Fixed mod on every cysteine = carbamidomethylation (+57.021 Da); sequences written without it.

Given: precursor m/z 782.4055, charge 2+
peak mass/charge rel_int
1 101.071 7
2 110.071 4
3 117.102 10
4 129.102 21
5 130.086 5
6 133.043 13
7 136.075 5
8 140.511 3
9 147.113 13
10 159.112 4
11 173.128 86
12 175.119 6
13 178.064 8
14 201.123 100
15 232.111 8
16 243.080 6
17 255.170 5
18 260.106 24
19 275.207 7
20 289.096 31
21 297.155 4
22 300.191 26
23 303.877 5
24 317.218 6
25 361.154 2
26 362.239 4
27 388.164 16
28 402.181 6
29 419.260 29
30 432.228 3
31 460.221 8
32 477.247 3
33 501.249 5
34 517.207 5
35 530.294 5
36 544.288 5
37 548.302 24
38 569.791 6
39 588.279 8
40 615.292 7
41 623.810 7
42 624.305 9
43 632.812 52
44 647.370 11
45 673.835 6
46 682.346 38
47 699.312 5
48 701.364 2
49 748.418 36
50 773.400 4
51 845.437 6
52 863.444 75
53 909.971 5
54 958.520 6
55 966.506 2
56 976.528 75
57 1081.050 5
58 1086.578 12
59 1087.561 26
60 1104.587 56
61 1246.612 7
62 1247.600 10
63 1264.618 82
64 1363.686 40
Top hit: SIVCQIDTVEGSKK
Certainty: confident
Elemental formula: C65H114N18O24S; Error: -0.6 ppm; Explained intensity: 91%; Backbone bonds with an ion: 12 of 13; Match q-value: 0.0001; Source protein: Intermembrane lipid transfer protein VPS13A (VPS13A, Q96RL7); Species: Homo sapiens; Observed mass: 1562.796 Da; Order not fixed by the main ion series: S1-I2
Matched peaks: 101.071 is immonium Q, 129.102 is y1-H2O, 130.086 is y1-NH3, 133.043 is immonium C(cam), 147.113 is y1, 173.128 is a2, 201.123 is b2, 232.111 is int(VC-CO), 260.106 is int(VC), 275.207 is y2, 289.096 is int(CQ), 300.191 is b3, 362.239 is y3, 388.164 is int(VCQ), 402.181 is int(CQI), 419.260 is y4, 432.228 is y8++, 460.221 is b4, 501.249 is int(IVCQ), 517.207 is int(CQID), 530.294 is y5-H2O, 544.288 is y10-NH3++, 548.302 is y5, 588.279 is b5, 623.810 is y11-H2O++, 624.305 is y11-NH3++, 632.812 is y11++, 647.370 is y6, 673.835 is y12-NH3++, 682.346 is y12++, 701.364 is b6, 748.418 is y7, 773.400 is parent-H2O++, 845.437 is y8-H2O, 863.444 is y8, 958.520 is y9-H2O, 976.528 is y9, 1086.578 is y10-H2O, 1087.561 is y10-NH3, 1104.587 is y10, 1246.612 is y11-H2O, 1247.600 is y11-NH3, 1264.618 is y11, 1363.686 is y12

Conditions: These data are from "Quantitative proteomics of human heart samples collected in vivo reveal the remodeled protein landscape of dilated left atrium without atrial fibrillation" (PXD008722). The sample was prepared from Homo sapiens. Conditions of this sample: material: right atrium biopsy; clinical group: mitral valve regurgitation; fraction: 2. Peptides were produced with trypsin as the protease. Instrument: Q Exactive; fragmentation: HCD.